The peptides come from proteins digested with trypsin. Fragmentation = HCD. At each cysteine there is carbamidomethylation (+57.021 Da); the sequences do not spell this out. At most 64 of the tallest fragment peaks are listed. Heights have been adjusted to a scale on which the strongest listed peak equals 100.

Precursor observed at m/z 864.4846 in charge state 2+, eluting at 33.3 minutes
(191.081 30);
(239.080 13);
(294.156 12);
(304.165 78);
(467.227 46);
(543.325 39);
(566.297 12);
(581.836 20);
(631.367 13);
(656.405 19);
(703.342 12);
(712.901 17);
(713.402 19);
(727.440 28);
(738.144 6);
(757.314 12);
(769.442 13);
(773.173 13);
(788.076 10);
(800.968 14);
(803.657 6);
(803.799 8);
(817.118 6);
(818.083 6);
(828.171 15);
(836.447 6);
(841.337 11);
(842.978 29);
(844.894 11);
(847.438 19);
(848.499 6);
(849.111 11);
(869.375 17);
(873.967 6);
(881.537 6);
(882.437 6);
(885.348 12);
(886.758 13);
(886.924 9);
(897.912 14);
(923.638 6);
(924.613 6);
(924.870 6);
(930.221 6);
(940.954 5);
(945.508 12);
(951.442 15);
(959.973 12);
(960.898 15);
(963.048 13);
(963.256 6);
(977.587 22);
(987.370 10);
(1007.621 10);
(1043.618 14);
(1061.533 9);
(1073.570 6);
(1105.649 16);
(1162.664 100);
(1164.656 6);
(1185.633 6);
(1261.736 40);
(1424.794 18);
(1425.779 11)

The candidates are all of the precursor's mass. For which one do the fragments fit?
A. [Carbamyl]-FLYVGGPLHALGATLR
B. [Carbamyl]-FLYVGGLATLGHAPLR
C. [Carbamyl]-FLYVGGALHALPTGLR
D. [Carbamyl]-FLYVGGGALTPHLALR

C, sequence [Carbamyl]-FLYVGGALHALPTGLR. b and y ions matched in the spectrum: 12 for A, 12 for B, 17 for C and 12 for D.

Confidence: very high, 99%
Explained peaks: 1162.664: y12; 304.165: b2; 467.227: b3; 1261.736: y13; 543.325: y5; 191.081: b1; 727.440: y7; 977.587: y9; 581.836: y12++; 656.405: y6; 713.402: y14++ isotope; 1424.794: y14; 712.901: y14++; 1105.649: y11; 769.442: y15++; 631.367: y13++; 566.297: b4; 1185.633: b11